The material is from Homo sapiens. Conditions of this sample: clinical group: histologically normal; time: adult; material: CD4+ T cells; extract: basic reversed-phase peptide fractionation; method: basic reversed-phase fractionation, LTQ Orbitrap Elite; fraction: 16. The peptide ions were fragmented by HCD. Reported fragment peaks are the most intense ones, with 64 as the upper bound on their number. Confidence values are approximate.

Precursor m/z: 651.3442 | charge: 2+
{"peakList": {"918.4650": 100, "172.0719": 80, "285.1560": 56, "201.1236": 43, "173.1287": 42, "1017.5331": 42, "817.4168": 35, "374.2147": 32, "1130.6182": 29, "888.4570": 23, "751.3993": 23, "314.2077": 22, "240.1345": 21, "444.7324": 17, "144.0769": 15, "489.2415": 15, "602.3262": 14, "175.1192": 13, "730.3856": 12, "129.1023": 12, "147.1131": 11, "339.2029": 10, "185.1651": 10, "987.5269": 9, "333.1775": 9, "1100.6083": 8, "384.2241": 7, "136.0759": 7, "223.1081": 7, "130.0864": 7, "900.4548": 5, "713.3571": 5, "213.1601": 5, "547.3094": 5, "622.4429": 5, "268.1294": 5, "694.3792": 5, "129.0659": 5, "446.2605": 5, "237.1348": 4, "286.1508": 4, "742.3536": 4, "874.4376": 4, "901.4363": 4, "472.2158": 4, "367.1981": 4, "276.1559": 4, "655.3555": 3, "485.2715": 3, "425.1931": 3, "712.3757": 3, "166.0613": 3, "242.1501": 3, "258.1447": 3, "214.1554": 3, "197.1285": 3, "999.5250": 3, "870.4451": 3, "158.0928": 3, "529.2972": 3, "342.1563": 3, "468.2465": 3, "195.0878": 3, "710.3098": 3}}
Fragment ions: 144.0769 [a1]; 158.0928 [y1-NH3]; 172.0719 [b1]; 173.1287 [VT-CO internal]; 175.1192 [y1]; 185.1651 [LV-CO internal]; 201.1236 [VT internal]; 213.1601 [LV internal]; 214.1554 [QI-CO internal]; 242.1501 [QI internal]; 268.1294 [b2-NH3]; 285.1560 [b2]; 286.1508 [y2-NH3]; 314.2077 [LVT internal]; 367.1981 [b3-NH3]; 374.2147 [y3]; 384.2241 [b3]; 468.2465 [b4-NH3]; 472.2158 [y4-NH3]; 485.2715 [b4]; 489.2415 [y4]; 602.3262 [y5]; 712.3757 [y6-H2O]; 713.3571 [y6-NH3]; 730.3856 [y6]; 817.4168 [y7]; 900.4548 [y8-H2O]; 901.4363 [y8-NH3]; 918.4650 [y8]; 1017.5331 [y9]; 1130.6182 [y10]
Peptide call: [Carbamyl]-QLVTSQIDAQR [very high]
Modifications: carbamylation on the N-terminus; Chemical formula: C53H92N18O20; Calculated mass: 1300.6735 Da; Mass error: +0.2 ppm; Matched intensity: 72%; From protein: THO complex subunit 4 (ALYREF, Q86V81); Species: Homo sapiens; Precursor neutral mass: 1300.674 Da; Order taken from the database: A9-Q10